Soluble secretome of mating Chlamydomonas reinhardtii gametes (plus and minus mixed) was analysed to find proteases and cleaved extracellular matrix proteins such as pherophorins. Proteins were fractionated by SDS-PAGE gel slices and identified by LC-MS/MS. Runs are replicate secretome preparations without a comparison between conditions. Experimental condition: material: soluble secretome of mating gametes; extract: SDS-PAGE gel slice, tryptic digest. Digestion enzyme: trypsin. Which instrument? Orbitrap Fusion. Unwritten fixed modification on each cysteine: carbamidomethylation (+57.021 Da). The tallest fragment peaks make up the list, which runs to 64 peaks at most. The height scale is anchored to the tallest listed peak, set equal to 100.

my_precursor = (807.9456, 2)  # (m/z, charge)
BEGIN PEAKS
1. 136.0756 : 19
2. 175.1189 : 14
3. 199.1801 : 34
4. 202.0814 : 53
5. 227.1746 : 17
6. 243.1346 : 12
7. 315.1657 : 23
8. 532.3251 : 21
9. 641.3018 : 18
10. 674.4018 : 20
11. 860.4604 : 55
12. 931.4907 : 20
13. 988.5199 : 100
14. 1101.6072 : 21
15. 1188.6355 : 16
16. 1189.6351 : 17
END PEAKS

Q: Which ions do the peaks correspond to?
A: y1 at 175.1189; y4 at 532.3251; y6 at 674.4018; y8 at 860.4604; y9 at 931.4907; y10 at 988.5199; y11 at 1101.6072; y12 at 1188.6355; b2 at 227.1746; a2 at 199.1801; internal LE at 243.1346; y12 M+1 at 1189.6351

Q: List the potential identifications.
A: LLEASLGAGEAAPLFR (0.99)

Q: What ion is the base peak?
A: You are looking at y10 at m/z 988.5199, which corresponds to the last 10 residues (GAGEAAPLFR), charge 1+.

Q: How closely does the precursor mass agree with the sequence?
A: Error -0.7 ppm vs. calculated m/z 807.9461.